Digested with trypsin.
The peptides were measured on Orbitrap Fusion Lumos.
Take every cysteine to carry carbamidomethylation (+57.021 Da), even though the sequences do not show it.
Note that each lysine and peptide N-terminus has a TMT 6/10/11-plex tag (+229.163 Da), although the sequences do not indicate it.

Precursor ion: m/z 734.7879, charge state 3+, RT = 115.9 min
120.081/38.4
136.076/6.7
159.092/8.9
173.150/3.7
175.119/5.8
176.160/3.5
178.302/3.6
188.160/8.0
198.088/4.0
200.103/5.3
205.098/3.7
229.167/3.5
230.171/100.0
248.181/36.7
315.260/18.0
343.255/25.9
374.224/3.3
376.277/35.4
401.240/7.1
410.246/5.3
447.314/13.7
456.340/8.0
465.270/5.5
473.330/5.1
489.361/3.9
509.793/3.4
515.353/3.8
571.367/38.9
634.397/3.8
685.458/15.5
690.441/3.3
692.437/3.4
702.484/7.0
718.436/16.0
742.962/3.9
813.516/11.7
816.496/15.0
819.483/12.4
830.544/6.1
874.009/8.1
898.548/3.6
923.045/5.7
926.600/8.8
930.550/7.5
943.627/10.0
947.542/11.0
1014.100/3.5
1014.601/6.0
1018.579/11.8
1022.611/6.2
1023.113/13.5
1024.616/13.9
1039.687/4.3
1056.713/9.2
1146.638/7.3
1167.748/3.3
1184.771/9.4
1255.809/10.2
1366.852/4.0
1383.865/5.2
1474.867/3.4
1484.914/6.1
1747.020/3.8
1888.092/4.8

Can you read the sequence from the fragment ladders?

Precursor m/z 734.7879, charge 3+, neutral mass 2201.342 Da.

From the C-terminus, the y series, with water plus one proton (19.018) as its origin:
y1 376.277: +357.259 = K(+229.16)
y? 702.484: +326.207 = a gap, not read here
y? 830.544: +128.060 = Q
y? 943.627: +113.083 = L/I
y? 1056.713: +113.086 = L/I
y? 1184.771: +128.058 = Q
y? 1255.809: +71.038 = A
y? 1383.865: +128.056 = Q
y? 1484.914: +101.049 = T
y? 1747.020: +262.106 = a gap, perhaps D + F
Last y ion to whole peptide (MH+): 455.33 = a gap consistent with L/I + L/I, after taking off the terminal +229.16

b fragments, read from the N-terminus, starting with one proton (1.007):
b1 343.255: +342.248 = L/I with the terminal +229.16
b2 456.340: +113.085 = L/I
b3 571.367: +115.027 = D
b4 718.436: +147.069 = F
b5 819.483: +101.047 = T
b6 947.542: +128.059 = Q
b7 1018.579: +71.037 = A
b8 1146.638: +128.059 = Q

Result: LLDFTQAQLLQ[326.207 Da]K, incomplete where a mass is shown. Mass does not tell L from I, so L stands for either.

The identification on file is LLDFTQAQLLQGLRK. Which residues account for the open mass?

Gap 326.207 -> GLR (326.207)
Total: 2201.330 Da calculated, 2201.342 Da from the precursor.

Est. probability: 99%
Peak annotations:
mz,ion
230.17,whole tag
571.37,b3
120.08,F immonium
376.28,y1
343.26,b1
315.26,a1
718.44,b4
685.46,y4-NH3
816.50,y12^2+
819.48,b5
1018.58,b7
813.52,y5-NH3
947.54,b6
1255.81,y9
943.63,y6
1184.77,y8
1056.71,y7
926.60,y6-NH3
874.01,y13^2+
456.34,b2
930.55,y14^2+
1146.64,b8
702.48,y4
1484.91,y11
830.54,y5
200.10,int QA
1383.87,y10
1039.69,y7-NH3
1366.85,y10-NH3
742.96,y11^2+
1747.02,y13
515.35,y2-NH3
692.44,y10^2+
1167.75,y8-NH3
690.44,a4